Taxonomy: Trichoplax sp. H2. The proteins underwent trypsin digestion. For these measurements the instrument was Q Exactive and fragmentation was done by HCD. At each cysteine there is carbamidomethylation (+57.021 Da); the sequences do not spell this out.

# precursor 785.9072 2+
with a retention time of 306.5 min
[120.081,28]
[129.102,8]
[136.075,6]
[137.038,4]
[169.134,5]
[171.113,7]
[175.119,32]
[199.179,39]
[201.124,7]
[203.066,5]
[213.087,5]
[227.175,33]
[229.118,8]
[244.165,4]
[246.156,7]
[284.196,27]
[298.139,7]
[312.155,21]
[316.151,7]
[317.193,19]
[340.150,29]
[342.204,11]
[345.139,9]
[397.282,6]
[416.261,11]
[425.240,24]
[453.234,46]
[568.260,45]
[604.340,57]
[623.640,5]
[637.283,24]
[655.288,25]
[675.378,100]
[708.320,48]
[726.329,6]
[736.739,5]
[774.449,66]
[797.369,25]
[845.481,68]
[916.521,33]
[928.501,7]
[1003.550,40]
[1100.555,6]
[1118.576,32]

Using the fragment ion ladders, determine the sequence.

Since the precursor at m/z 785.9072 has charge 2+, its neutral mass is 1569.800 Da.

The y ladder begins at 19.018 (water plus a proton) and is read from the C-terminus:
y1 175.119: +156.101 = R
y2 246.156: +71.037 = A
y3 317.193: +71.037 = A
y4 416.261: +99.068 = V
y6 604.340: +188.079 = a gap that may be G + M, or S + T (this step gives no order)
y7 675.378: +71.038 = A
y8 774.449: +99.071 = V
y9 845.481: +71.032 = A
y10 916.521: +71.040 = A
y11 1003.550: +87.029 = S
y12 1118.576: +115.026 = D
Remaining mass between the last y ion and MH+: 452.23 = a gap, left open

b ladder as read from the N-terminus, with a proton (1.007) as the base:
b? 340.150: +339.143 = a gap, left open
b? 453.234: +113.084 = L/I
b? 568.260: +115.026 = D
b? 655.288: +87.028 = S
b? 726.329: +71.041 = A
b? 797.369: +71.040 = A

The steps fix <gap 339.143>LDSAAVA<gap 188.079>VAAR, where a mass stands for residues that they leave open. Mass does not tell L from I, so L stands for either.

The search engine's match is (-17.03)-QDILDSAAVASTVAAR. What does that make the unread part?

339.143 = (-17.03)-QDI (calculated 339.143)
188.079 = ST (calculated 188.080)
Peptide mass: 1569.800 Da (calculated).

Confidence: 0.99
Peaks accounted for: 171.113 -> internal AV; 175.119 -> y1; 199.179 -> internal IL-CO; 201.124 -> internal TV; 203.066 -> internal DS; 227.175 -> internal IL; 229.118 -> internal DI; 246.156 -> y2; 298.139 -> internal LDS-H2O; 312.155 -> a3; 316.151 -> internal LDS; 317.193 -> y3; 340.150 -> b3; 342.204 -> internal DIL; 345.139 -> internal DSAA; 416.261 -> y4; 425.240 -> a4; 453.234 -> b4; 568.260 -> b5; 604.340 -> y6; 637.283 -> b6-H2O; 655.288 -> b6; 675.378 -> y7; 708.320 -> b7-H2O; 726.329 -> b7; 774.449 -> y8; 797.369 -> b8; 845.481 -> y9; 916.521 -> y10; 1003.550 -> y11; 1118.576 -> y12